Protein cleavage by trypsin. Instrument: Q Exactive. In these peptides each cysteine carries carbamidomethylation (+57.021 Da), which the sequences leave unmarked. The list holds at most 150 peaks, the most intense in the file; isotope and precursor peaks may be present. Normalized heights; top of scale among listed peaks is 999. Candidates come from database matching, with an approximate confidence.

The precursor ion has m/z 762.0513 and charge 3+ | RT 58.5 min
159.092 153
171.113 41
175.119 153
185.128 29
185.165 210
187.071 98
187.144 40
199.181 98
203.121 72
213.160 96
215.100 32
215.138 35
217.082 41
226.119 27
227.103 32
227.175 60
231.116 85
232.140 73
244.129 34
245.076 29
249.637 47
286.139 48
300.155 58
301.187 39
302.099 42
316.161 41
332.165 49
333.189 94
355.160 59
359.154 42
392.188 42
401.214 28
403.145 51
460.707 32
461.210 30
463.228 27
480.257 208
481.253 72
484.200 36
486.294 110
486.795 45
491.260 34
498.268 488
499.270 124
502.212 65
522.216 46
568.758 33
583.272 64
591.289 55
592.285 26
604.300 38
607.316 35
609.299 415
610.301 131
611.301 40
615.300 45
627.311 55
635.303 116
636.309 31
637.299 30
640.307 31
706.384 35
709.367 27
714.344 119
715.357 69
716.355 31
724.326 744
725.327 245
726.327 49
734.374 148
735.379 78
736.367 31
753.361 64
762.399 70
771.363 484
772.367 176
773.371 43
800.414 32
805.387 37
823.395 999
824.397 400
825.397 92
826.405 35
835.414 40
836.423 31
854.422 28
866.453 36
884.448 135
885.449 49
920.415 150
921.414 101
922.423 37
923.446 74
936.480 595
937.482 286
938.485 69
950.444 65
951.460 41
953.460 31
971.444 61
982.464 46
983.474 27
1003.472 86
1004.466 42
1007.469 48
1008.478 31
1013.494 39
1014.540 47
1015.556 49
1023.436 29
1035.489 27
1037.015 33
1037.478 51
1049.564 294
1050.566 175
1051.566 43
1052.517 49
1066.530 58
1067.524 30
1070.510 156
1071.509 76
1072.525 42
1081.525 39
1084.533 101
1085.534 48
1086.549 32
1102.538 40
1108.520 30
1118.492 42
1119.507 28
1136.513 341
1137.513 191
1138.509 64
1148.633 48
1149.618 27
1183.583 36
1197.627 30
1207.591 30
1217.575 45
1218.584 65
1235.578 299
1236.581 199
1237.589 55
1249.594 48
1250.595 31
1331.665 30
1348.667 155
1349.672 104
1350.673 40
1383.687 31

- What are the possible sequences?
  DKDYIVTDGEVLIVDEFTGR - firm, 99%

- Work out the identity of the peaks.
  823.395 y7; 724.326 y6; 936.480 y8; 609.299 y5; 824.397 y7 M+1; 1136.513 b10; 1235.578 b11; 1049.564 y9; 937.482 y8 M+1; 725.327 y6 M+1; 185.165 internal IV-CO; 480.257 y4; 1236.581 b11 M+1; 1137.513 b10 M+1; 1050.566 y9 M+1; 1348.667 b12; 175.119 y1; 734.374 b6; 610.301 y5 M+1; 635.303 b5; 1349.672 b12 M+1; 187.071 internal GE; 199.181 internal LI-CO; 213.160 internal IV; 333.189 y3; 825.397 y7 M+2; 735.379 b6 M+1; 232.140 y2; 938.485 y8 M+2; 1218.584 b11-H2O M+1; 950.444 b8; 1138.509 b10 M+2; 227.175 internal LI; 591.289 y5-H2O; 1237.589 b11 M+2; 403.145 internal TDGE; 726.327 y6 M+2; 286.139 internal GEV; 1148.633 y10; 1007.469 b9; 522.216 b4; 1217.575 b11-H2O; 1051.566 y9 M+2; 1118.492 b10-H2O; 359.154 b3; 302.099 internal DGE; 316.161 y3-NH3; 217.082 internal TD; 611.301 y5 M+2; 835.414 b7; 1350.673 b12 M+2; 805.387 y7-H2O; 826.405 y7 M+3; 244.129 b2; 568.758 b10^2+; 227.103 b2-NH3; 836.423 b7 M+1; 1008.478 b9 M+1; 636.309 b5 M+1; 1207.591 a11; 1108.520 a10; 245.076 internal DE; 226.119 b2-H2O; 463.228 y4-NH3

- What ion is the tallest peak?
  The signal at m/z 823.395 corresponds to y7, namely the last 7 residues (VDEFTGR), charge 1+.

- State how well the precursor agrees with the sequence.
  Theory gives m/z 762.0496; the error is then +2.2 ppm.